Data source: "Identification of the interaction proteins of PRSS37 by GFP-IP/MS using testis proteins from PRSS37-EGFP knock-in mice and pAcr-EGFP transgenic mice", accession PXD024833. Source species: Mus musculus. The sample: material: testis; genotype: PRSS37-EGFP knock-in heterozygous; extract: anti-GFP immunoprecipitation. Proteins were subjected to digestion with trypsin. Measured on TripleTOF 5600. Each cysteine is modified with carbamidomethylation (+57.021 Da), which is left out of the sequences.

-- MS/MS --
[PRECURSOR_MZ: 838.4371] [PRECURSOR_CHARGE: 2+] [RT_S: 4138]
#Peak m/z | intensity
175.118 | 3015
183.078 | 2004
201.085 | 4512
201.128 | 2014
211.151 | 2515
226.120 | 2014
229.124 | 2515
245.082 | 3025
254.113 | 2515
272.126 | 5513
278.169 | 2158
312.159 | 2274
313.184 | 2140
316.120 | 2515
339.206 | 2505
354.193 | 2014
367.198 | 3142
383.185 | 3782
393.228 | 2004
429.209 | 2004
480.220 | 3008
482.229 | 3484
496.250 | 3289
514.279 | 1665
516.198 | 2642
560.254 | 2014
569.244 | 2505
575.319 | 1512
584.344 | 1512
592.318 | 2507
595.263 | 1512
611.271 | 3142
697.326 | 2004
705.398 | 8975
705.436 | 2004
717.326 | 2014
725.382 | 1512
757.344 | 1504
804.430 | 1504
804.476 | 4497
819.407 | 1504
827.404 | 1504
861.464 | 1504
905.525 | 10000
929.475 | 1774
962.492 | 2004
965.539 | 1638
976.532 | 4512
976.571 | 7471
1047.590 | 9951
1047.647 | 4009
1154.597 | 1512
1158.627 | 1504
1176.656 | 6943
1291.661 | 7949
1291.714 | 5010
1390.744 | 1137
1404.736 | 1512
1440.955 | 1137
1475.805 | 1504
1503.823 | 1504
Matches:
1. EAALDEAATVLQAAFR (confident)
Chemical formula: C73H118N20O25
Mass error: +1.2 ppm
Matched intensity: 50%
From protein: IQ domain-containing protein E (Iqce, Q6PCQ0)
Residues: 550-565
Explained peaks: y1 175.12, b2-H2O 183.08, b2 201.09, b3-H2O 254.11, b3 272.13, b4-H2O 367.20, y3 393.23, b5-H2O 482.23, y5 592.32, b6-H2O 611.27, y6 705.40, y7 804.48, y8 905.53, y9 976.57, y10 1047.59, y11-H2O 1158.63, y11 1176.66, y12 1291.66, y13 1404.74, y14 1475.81